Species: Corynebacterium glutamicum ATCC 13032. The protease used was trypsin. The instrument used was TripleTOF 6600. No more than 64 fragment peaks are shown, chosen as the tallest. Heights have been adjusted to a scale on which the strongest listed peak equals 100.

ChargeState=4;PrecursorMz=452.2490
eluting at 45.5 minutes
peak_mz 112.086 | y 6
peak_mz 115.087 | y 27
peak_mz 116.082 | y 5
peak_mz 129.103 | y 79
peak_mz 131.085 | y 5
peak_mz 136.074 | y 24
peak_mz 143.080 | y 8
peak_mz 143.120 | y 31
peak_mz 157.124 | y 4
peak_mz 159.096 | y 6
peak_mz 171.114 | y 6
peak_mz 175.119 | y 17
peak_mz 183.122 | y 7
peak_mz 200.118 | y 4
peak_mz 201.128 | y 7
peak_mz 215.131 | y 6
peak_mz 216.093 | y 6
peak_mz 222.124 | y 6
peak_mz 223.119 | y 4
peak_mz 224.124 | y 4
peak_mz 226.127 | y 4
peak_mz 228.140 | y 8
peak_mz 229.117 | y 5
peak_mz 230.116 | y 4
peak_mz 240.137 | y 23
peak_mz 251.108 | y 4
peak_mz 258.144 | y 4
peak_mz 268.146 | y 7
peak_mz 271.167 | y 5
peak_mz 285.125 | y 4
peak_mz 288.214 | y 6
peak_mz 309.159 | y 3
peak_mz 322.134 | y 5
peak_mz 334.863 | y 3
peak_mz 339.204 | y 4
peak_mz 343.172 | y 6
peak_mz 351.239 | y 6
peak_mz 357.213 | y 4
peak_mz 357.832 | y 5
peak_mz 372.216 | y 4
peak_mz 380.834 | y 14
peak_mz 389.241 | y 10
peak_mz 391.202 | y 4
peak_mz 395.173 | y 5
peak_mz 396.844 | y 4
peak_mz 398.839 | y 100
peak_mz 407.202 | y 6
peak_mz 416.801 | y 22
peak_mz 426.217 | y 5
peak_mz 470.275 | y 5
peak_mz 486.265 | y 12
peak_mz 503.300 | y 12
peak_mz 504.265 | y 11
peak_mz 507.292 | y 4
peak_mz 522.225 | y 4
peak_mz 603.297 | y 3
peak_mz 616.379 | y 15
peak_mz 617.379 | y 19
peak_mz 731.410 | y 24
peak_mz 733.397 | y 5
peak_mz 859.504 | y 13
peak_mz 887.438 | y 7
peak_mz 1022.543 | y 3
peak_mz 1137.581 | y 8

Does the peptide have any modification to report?
No modification to report.

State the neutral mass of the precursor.
Taking the proton mass 1.00728 off the m/z and then multiplying by 4 gives 1804.967 Da.

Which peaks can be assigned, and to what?
112.09 -> R-NH3 immonium | 115.09 -> a2+ | 136.07 -> Y immonium | 143.08 -> b2+ | 175.12 -> y1+ | 339.20 -> int(EKV-H2O) | 357.21 -> int(EKV) | 486.27 -> y4-NH3+ | 503.30 -> y4+ | 522.23 -> int(DYKD) | 616.38 -> y5+ | 731.41 -> y6+ | 859.50 -> y7+ | 1022.54 -> y8+ | 1137.58 -> y9+

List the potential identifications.
#1 AAGIEKVDYKDINTLR | 0.99

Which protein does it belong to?
Small ribosomal subunit protein bS18 (rpsR, P66455), residues 25 to 40.